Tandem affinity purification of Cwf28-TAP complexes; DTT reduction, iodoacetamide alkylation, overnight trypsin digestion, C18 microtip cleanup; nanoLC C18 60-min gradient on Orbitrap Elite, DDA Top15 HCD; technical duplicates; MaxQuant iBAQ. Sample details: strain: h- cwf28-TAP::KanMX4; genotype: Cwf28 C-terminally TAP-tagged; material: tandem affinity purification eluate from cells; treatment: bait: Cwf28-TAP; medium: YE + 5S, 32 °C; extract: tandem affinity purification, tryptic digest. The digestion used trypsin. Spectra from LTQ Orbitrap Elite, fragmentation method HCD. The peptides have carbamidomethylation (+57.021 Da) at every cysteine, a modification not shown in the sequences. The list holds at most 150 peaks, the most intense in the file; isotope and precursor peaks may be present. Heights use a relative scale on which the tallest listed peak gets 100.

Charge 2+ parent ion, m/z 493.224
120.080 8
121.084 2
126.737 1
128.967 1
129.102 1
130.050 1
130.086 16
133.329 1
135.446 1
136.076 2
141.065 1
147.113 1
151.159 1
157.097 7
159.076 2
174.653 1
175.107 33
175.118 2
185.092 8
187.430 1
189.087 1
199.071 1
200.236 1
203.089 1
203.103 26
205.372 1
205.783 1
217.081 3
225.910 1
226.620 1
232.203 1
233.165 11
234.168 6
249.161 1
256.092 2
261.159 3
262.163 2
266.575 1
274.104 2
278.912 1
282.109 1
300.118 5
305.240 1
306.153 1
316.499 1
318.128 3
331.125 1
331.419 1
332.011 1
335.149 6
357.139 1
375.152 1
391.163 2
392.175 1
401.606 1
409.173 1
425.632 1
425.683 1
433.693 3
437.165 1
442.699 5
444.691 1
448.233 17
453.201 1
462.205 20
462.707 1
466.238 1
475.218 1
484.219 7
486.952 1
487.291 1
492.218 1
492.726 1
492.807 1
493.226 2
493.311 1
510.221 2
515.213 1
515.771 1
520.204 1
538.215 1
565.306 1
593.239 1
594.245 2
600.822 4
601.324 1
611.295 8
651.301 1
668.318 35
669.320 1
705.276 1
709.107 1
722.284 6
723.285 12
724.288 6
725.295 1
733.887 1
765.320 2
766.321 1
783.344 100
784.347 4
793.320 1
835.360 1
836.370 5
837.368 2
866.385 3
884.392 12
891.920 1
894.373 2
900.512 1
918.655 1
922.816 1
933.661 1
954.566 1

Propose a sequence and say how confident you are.
TTDGYLCR
How sure: 99%

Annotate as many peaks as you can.
783.344 [y6] | 668.318 [y5] | 175.107 [a2] | 203.103 [b2] | 448.233 [y3] | 884.392 [y7] | 185.092 [b2-H2O] | 611.295 [y4] | 484.219 [parent-H2O++] | 335.149 [y2] | 300.118 [b3-H2O] | 442.699 [y7++] | 784.347 [y6 M+1] | 318.128 [b3] | 866.385 [y7-H2O] | 433.693 [y7-H2O++] | 217.081 [int TD] | 175.118 [y1] | 493.226 [parent++] | 256.092 [int TDG-H2O] | 136.076 [immonium Y] | 510.221 [a5] | 274.104 [int TDG] | 189.087 [int TD-CO] | 520.204 [b5-H2O] | 375.152 [b4] | 651.301 [b6] | 669.320 [y5 M+1] | 437.165 [int TDGY] | 538.215 [b5] | 392.175 [y6++] | 306.153 [y4++] | 357.139 [b4-H2O] | 199.071 [int TD-H2O] | 793.320 [b7-H2O]